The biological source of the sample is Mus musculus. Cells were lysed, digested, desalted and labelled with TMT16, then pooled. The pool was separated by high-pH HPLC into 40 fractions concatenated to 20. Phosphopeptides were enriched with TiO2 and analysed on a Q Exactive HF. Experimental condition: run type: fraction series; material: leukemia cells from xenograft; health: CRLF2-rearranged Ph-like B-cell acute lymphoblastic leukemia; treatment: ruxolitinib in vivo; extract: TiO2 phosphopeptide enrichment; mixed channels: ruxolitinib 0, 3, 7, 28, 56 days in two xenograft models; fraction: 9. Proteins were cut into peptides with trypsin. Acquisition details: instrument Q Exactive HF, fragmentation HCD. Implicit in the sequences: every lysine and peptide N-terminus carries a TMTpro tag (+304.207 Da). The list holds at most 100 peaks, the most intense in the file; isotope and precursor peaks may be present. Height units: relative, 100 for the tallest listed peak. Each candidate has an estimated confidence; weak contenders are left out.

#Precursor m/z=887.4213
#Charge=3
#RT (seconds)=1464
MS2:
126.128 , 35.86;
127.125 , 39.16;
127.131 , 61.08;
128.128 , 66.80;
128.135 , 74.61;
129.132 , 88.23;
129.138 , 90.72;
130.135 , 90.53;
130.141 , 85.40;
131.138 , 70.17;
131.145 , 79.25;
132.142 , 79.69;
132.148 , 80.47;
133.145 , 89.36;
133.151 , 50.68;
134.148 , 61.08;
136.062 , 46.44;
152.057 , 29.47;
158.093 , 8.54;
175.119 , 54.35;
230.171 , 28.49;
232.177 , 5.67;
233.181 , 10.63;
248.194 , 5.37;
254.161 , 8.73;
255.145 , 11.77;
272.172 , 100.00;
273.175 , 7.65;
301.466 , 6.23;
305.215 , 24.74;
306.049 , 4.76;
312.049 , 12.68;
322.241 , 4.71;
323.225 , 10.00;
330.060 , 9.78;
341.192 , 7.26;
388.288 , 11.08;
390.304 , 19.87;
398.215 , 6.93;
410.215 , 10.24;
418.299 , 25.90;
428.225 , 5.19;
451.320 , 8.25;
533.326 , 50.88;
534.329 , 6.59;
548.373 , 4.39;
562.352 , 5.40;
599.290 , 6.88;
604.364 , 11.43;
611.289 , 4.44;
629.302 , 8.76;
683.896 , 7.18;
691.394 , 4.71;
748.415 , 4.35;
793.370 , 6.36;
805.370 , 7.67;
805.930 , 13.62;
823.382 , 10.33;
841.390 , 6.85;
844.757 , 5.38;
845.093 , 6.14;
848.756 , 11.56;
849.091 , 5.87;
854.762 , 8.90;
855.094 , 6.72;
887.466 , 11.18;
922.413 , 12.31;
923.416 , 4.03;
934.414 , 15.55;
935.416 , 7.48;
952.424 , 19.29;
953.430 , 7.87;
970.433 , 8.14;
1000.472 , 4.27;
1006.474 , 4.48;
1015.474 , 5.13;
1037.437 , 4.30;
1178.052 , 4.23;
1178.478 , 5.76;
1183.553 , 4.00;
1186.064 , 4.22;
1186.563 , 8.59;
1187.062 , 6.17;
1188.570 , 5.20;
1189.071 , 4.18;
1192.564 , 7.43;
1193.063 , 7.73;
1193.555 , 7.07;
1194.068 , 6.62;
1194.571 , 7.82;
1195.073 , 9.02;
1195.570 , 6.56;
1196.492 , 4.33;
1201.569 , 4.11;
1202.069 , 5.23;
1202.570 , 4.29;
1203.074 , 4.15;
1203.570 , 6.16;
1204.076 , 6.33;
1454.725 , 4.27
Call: IDASKNEEDEGHSNSS[Phospho]PR (98%)
Mass error: +1.8 ppm | Intensity explained: 77% | Protein's organism: Mus musculus | Order not fixed by the main ion series: N6-E7, E10-S16
Ion assignments:
ion	m/z
y2	272.17
reporter ion	129.14
reporter ion	130.14
reporter ion	133.15
reporter ion	129.13
reporter ion	130.14
reporter ion	132.15
reporter ion	132.14
reporter ion	131.15
reporter ion	128.14
reporter ion	131.14
reporter ion	128.13
reporter ion	127.13
reporter ion	134.15
y1	175.12
b2	533.33
reporter ion	133.15
reporter ion	127.13
reporter ion	126.13
b1	418.30
tag ion	305.22
a1	390.30
y9-H3PO4	952.42
b9 2+	805.93
y2-NH3	255.15
b3	604.36
y8-H3PO4	823.38
precursor-H3PO4 3+	854.76
y6-H3PO4	629.30
y2-H2O	254.16
y1-NH3	158.09
y9-H3PO4 M+1	953.43
y2 M+1	273.18
y3-H3PO4	341.19
b7 2+	683.90
precursor-H3PO4 3+ M+1	855.09
b2 M+1	534.33
b5 2+	562.35
y4-H3PO4	428.23
y16-H3PO4 2+	1015.47
b4	691.39
b8 2+	748.42
y11-H3PO4	1196.49